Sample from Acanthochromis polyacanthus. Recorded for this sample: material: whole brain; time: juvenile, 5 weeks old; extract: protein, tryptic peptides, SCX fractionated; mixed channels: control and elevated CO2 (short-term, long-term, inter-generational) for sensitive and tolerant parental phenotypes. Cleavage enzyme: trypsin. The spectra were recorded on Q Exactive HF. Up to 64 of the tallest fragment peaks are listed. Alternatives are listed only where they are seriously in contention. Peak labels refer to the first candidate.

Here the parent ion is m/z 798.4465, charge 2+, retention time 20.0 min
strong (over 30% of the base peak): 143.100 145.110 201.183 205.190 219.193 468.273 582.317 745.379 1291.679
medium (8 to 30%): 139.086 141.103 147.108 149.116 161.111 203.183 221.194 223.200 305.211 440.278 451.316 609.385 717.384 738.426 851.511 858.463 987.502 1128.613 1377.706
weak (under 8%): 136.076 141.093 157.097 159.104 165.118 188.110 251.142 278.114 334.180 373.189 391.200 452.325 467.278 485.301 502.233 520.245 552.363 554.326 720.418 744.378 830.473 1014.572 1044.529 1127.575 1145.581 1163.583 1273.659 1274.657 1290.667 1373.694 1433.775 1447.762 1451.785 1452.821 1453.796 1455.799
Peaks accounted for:
| m/z | ion |
|---|---|
| 451.316 | y(1) |
| 552.363 | y(2) |
| 609.385 | y(3) |
| 738.426 | y(4) |
| 851.511 | y(5) |
| 1014.572 | y(6) |
| 1128.613 | y(7) |
| 468.273 | b(1) |
| 582.317 | b(2) |
| 745.379 | b(3) |
| 858.463 | b(4) |
| 987.502 | b(5) |
| 1044.529 | b(6) |
| 1145.581 | b(7) |
| 720.418 | y(4)-H2O |
| 440.278 | a(1) |
| 554.326 | a(2) |
| 717.384 | a(3) |
| 830.473 | a(4) |
| 136.076 | immonium Y |
| 305.211 | cleaved tag |
Putative IDs: {"(+304.21)-YNYIEGTK(+304.21)": "99%"}
PTMs: an iTRAQ 8-plex tag on the N-terminus and an iTRAQ 8-plex tag on K8
Molecular formula: C59[13C]14H114N16[15N]2O21
Monoisotopic mass: 1594.8816 Da
Matched intensity: 39%
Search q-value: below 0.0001
From protein: Carnosine dipeptidase 1 (A0A3Q1G7V7)
Precursor neutral mass: 1594.878 Da
Order not fixed by the main ion series: none